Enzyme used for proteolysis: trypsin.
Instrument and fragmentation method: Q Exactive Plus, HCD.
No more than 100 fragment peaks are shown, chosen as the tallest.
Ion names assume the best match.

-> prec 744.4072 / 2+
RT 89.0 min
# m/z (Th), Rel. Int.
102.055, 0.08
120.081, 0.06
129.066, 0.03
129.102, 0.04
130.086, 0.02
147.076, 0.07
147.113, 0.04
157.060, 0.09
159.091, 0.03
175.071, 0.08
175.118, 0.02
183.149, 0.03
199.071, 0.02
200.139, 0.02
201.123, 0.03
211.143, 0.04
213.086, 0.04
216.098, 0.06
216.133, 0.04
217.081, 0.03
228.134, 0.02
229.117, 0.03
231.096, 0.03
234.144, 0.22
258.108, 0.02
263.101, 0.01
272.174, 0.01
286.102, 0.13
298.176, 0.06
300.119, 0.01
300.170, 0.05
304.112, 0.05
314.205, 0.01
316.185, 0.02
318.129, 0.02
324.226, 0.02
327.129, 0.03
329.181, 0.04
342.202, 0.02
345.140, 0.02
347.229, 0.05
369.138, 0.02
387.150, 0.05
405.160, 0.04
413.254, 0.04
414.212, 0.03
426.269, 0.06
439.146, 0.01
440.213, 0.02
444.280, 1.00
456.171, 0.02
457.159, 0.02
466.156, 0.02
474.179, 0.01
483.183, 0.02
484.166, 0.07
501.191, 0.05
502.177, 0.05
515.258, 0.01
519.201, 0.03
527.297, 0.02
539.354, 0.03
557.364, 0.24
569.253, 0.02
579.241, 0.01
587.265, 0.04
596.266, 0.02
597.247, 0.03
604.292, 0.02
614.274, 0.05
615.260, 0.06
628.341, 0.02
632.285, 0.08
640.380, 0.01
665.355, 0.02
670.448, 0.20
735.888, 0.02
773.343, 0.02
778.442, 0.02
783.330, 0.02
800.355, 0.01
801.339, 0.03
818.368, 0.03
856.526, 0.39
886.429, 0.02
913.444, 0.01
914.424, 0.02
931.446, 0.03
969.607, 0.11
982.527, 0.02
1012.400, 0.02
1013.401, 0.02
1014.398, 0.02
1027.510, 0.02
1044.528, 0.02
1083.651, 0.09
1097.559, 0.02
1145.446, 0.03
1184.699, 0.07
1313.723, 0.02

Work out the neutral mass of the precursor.
1486.800 Da, i.e. (m/z − 1.00728) × 2.

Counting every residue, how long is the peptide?
Number of residues: 13.

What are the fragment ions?
147.113 [y1], 234.144 [y2], 347.229 [y3], 444.280 [y4], 557.364 [y5], 670.448 [y6], 856.526 [y7], 969.607 [y8], 1083.651 [y9], 1184.699 [y10], 175.071 [b2], 304.112 [b3], 405.160 [b4], 519.201 [b5], 632.285 [b6], 818.368 [b7], 931.446 [b8], 1044.528 [b9], 129.102 [y1-H2O], 130.086 [y1-NH3], 216.133 [y2-H2O], 426.269 [y4-H2O], 539.354 [y5-H2O], 157.060 [b2-H2O], 286.102 [b3-H2O], 387.150 [b4-H2O], 501.191 [b5-H2O], 502.177 [b5-NH3], 614.274 [b6-H2O], 615.260 [b6-NH3], 800.355 [b7-H2O], 801.339 [b7-NH3], 913.444 [b8-H2O], 914.424 [b8-NH3], 1027.510 [b9-NH3], 147.076 [a2], 604.292 [a6], 735.888 [parent-NH3++], 183.149 [internal LP-CO], 199.071 [internal SE-H2O], 200.139 [internal NL-CO], 201.123 [internal LS], 211.143 [internal LP], 213.086 [internal ET-H2O], 216.098 [internal TN], 217.081 [internal SE], 228.134 [internal NL], 231.096 [internal ET], 272.174 [internal LW-CO], 298.176 [internal PLS], 300.119 [internal SET-H2O], 300.170 [internal LW], 318.129 [internal SET], 324.226 [internal LLP], 327.129 [internal ETN-H2O], 329.181 [internal TNL], 345.140 [internal ETN], 413.254 [internal LWL], 414.212 [internal NLW], 515.258 [internal TNLW], 527.297 [internal NLWL], 102.055 [imm(E)], 159.091 [imm(W)]

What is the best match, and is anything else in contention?
SSETNLWLLPLSK (secure)

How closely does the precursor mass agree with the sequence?
Using the theoretical m/z of 744.4088, one obtains an error of -2.2 ppm.